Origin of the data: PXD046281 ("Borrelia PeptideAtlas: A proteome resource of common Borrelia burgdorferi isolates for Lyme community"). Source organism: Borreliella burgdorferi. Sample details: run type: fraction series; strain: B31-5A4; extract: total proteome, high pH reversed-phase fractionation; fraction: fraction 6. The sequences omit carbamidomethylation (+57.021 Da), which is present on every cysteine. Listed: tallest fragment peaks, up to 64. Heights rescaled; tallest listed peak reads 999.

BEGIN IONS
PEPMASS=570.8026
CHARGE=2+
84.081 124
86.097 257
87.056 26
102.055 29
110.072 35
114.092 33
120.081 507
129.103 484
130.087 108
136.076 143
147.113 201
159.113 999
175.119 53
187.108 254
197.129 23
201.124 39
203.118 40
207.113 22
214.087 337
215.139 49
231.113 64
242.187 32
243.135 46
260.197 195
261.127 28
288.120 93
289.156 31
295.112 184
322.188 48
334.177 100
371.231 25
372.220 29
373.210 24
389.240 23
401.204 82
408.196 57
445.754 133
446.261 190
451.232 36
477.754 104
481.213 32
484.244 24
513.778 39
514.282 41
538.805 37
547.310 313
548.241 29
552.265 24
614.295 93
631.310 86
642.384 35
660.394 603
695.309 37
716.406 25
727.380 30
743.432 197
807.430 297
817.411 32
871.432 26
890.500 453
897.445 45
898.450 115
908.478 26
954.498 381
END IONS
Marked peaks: y(1) +K = 147.113, y(2) +I = 260.197, y(3) +E = 389.240, y(4) +G = 446.261, y(5) +T = 547.310, y(6) +L = 660.394, y(7) +M[+15.9949] = 807.430, y(8) +F = 954.498, y(8)^2 = 477.754, b(2) +SV = 187.108, b(3) +F = 334.177, b(4) +M[+15.9949] = 481.213, y(1)-H2O = 129.103, y(1)-NH3 = 130.087, y(2)-H2O = 242.187, y(3)-H2O = 371.231, y(6)-H2O = 642.384, y(6)-NH3^2 = 322.188, y(7)-CH4SO = 743.432, y(8)-CH4SO = 890.500, y(8)-CH4SO^2 = 445.754, b(8)-CH4SO = 817.411, a(2) = 159.113, p-CH4SO^2 = 538.805, int. LT-H2O = 197.129, int. LT = 215.139, int. EI = 243.135, int. M[+15.9949]L = 261.127, int. TGE = 288.120, int. FM[+15.9949] = 295.112, int. LTGE = 401.204, int. FM[+15.9949]L = 408.196, Imm-K-NH3 = 84.081, Imm-L/I = 86.097, Imm-E = 102.055, Imm-F = 120.081
Candidate sequences: {"SVFM[+15.9949]LTGEIK": "99%"}
Theoretical neutral mass: 1139.5896 Da | Matched intensity: 81% | Bond coverage: 8 of 9 | Observed mass: 1139.591 Da | Residues the ladder does not order: S1-V2